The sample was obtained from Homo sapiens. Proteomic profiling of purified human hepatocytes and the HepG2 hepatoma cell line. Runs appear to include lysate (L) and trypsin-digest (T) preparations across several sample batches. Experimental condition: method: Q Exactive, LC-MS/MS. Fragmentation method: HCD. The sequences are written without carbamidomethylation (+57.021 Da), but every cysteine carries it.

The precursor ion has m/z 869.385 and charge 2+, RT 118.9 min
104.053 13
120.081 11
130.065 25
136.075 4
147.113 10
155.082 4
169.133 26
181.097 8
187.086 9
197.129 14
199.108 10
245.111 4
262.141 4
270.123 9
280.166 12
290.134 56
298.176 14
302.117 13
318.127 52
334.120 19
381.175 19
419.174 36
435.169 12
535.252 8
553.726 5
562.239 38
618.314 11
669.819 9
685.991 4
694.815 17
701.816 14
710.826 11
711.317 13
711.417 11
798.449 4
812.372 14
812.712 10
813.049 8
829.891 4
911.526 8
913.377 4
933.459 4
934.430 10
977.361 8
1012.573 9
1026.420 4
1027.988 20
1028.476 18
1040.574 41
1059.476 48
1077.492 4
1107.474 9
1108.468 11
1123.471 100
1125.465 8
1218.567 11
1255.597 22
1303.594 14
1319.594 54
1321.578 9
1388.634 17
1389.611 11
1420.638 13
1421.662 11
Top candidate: MWTPVPNTEM(ox)SWDK [very strong, 99%]
Modifications: oxidation on M10
Chemical formula: C77H112N18O24S2
Monoisotopic mass: 1736.7538 Da
Cleavages seen: 7 of 13
Organism: Homo sapiens
Stretches of unproven order: M1-W2, P4-V5, N7-M10, S11-W12
Ion assignments: 104.053 imm M, 147.113 y1, 169.133 int. PV-CO, 181.097 int. TP-H2O, 197.129 int. PV, 199.108 int. TP, 245.111 y2-NH3, 262.141 y2, 280.166 int. TPV-H2O, 290.134 a2, 298.176 int. TPV, 318.127 b2, 419.174 b3, 535.252 y4, 553.726 y9-NH3^2, 562.239 y9^2, 701.816 y12-H2O^2, 710.826 y12^2, 1026.420 y8, 1059.476 y9-CH4SO, 1123.471 y9, 1255.597 y11-CH4SO, 1319.594 y11, 1420.638 y12